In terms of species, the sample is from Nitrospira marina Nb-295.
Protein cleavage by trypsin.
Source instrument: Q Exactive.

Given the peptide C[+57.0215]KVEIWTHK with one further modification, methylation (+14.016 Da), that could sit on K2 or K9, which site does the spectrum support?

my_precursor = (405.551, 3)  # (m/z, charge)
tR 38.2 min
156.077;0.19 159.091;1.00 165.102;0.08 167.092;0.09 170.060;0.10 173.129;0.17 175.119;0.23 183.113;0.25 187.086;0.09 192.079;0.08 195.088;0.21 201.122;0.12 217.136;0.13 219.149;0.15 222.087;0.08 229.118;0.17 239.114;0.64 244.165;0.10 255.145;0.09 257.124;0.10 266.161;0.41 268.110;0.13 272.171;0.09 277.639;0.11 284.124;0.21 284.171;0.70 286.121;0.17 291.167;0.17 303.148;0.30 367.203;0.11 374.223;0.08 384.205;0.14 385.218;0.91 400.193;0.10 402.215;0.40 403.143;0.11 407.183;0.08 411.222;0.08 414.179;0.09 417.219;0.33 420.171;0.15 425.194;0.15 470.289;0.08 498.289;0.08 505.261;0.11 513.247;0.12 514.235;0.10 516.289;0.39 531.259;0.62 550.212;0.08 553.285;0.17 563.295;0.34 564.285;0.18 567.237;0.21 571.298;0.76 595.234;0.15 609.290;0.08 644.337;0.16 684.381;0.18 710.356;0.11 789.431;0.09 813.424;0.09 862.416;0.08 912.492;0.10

Placement on K2 fits y2 at 284.171, y3 at 385.218 and y4 at 571.298; placement on K9 does not. The modified residue is K2: C[+57.0215]K[+14.0157]VEIWTHK.

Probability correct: 90%
Peaks accounted for: 159.091: imm W, 385.218: y3, 571.298: y4, 284.171: y2, 239.114: int. TH, 531.259: b4, 266.161: y2-H2O, 402.215: b3, 303.148: b2, 684.381: y5, 286.121: b2-NH3, 553.285: y4-H2O, 229.118: int. VE, 644.337: b5, 425.194: int. WTH, 384.205: b3-H2O, 201.122: int. VE-CO, 513.247: b4-H2O, 277.639: y4-NH3²⁺, 514.235: b4-NH3, 912.492: y7, 813.424: y6, 407.183: int. WTH-H2O, 374.223: a3